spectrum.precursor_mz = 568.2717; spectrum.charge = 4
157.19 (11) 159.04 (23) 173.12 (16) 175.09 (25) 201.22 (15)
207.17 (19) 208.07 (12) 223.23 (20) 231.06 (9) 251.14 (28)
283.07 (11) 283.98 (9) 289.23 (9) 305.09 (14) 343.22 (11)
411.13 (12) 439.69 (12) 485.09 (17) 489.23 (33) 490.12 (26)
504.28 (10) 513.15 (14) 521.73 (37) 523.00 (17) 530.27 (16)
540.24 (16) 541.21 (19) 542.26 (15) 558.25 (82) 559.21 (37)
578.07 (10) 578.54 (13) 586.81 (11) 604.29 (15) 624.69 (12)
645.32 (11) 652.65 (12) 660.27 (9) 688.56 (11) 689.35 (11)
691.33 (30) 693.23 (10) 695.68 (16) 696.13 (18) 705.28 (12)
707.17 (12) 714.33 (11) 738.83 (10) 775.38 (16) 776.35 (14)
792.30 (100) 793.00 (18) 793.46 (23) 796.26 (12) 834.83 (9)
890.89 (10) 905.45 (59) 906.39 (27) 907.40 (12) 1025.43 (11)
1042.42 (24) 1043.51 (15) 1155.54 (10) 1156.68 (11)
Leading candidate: EGNKFM[Oxidation]ASSFLHLTSDQWR 99%
Mods: oxidation on M6
Formula: C100H148N28O31S
Theoretical neutral mass: 2269.0586 Da
Intensity explained: 44%
Bond coverage: 9 of 18
Organism: Mus musculus
Assigned peaks: 175.09 -> y1; 489.23 -> y3; 604.29 -> y4; 691.33 -> y5; 792.30 -> y6; 905.45 -> y7; 521.73 -> y8²⁺; 1155.54 -> y9; 578.54 -> y9²⁺; 738.83 -> y12²⁺; 1025.43 -> y8-NH3; 283.07 -> b3-H2O; 411.13 -> b4-H2O; 705.28 -> b6-H2O; 558.25 -> b10²⁺ or b5-H2O; 1042.42 -> y8 or y17²⁺; 159.04 -> imm(W); 906.39 -> y7 M+1

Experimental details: Organism(s): Mus musculus. Cleaved with trypsin. The fragment scans are low resolution (about ±0.5 m/z).